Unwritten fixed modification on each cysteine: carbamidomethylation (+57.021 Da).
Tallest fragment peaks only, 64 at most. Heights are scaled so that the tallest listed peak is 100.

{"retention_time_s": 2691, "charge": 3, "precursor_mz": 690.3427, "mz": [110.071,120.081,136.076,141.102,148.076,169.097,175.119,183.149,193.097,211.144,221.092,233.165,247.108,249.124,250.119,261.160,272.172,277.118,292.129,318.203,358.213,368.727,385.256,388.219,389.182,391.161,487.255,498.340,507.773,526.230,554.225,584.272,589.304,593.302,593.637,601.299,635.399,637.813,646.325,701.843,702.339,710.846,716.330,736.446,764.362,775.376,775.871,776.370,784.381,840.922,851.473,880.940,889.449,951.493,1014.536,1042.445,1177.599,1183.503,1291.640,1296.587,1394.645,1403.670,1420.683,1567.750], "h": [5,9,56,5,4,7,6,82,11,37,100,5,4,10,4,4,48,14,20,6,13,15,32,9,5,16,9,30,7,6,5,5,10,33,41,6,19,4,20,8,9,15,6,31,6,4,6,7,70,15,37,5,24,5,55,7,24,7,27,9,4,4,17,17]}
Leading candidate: YGAPIFENYYDTHLLPR
Match confidence: 0.99
Formula: C98H137N23O27 | Calculated mass: 2068.0054 Da | Error: +0.4 ppm | Backbone bonds with an ion: 15 of 16 | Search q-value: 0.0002 | Neutral mass: 2068.006 Da | Stretches of unproven order: Y1-G2
Fragment annotation:
m/z 110.071: imm(H)
m/z 120.081: imm(F)
m/z 136.076: imm(Y)
m/z 141.102: internal AP-CO
m/z 169.097: internal AP
m/z 175.119: y1
m/z 183.149: internal PI-CO
m/z 193.097: a2
m/z 211.144: internal PI
m/z 221.092: b2
m/z 233.165: internal IF-CO
m/z 249.124: internal FE-CO
m/z 261.160: internal IF
m/z 272.172: y2
m/z 277.118: internal FE
m/z 292.129: b3
m/z 318.203: y5^2
m/z 358.213: internal PIF
m/z 368.727: y6^2
m/z 385.256: y3
m/z 389.182: b4
m/z 391.161: internal FEN
m/z 487.255: internal PIFE
m/z 498.340: y4
m/z 507.773: y8^2
m/z 554.225: internal FENY
m/z 589.304: y9^2
m/z 593.302: y14^3
m/z 593.637: y14^3 isotope
m/z 601.299: internal PIFEN
m/z 635.399: y5
m/z 637.813: y10-NH3^2
m/z 646.325: y10^2
m/z 701.843: y11-H2O^2
m/z 702.339: y11-NH3^2
m/z 710.846: y11^2
m/z 736.446: y6
m/z 764.362: internal PIFENY
m/z 775.376: y12-H2O^2
m/z 775.871: y12-NH3^2
m/z 776.370: y12-NH3^2 isotope
m/z 784.381: y12^2
m/z 840.922: y13^2
m/z 851.473: y7
m/z 880.940: y14-NH3^2
m/z 889.449: y14^2
m/z 1014.536: y8
m/z 1177.599: y9
m/z 1291.640: y10
m/z 1403.670: y11-NH3
m/z 1420.683: y11
m/z 1567.750: y12

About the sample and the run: Organism of origin: Prevotella intermedia ATCC 25611 = DSM 20706. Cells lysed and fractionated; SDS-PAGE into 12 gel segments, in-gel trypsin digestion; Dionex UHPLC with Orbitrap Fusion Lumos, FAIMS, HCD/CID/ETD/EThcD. Protease: trypsin. Instrument: Orbitrap Fusion Lumos.